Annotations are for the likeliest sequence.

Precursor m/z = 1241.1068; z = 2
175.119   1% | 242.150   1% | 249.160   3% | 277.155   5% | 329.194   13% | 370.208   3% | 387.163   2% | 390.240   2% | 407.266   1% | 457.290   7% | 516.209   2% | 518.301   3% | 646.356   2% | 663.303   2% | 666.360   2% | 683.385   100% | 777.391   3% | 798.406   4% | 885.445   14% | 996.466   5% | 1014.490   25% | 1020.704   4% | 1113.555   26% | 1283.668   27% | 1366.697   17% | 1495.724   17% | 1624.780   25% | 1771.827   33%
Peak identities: 175.119 y1 +R; 329.194 y3 +PG; 457.290 y4 +K; 683.385 y6 +PE; 798.406 y7 +D; 885.445 y8 +S; 1014.490 y9 +E; 1113.555 y10 +V; 1283.668 y12 +GL; 277.155 b2 +YI; 390.240 b3 +L; 518.301 b4 +Q; 646.356 b5 +Q; 666.360 y6-NH3; 1366.697 y13-CH4SO; 1624.780 y15-CH4SO; 249.160 a2; 242.150 internal-LQ; 370.208 internal-LQQ
Possible identities:
1) YILQQFEEM(ox)GLVESDPEKPGR [0.99]
Molecular formula: C109H169N27O37S; Precursor mass error: +3.9 ppm; Observed mass: 2480.199 Da

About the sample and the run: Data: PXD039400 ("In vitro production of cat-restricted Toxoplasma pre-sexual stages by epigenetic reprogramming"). Organisms in this study: Homo sapiens and Toxoplasma gondii RH. Digestion: trypsin. Which instrument? Q Exactive HF.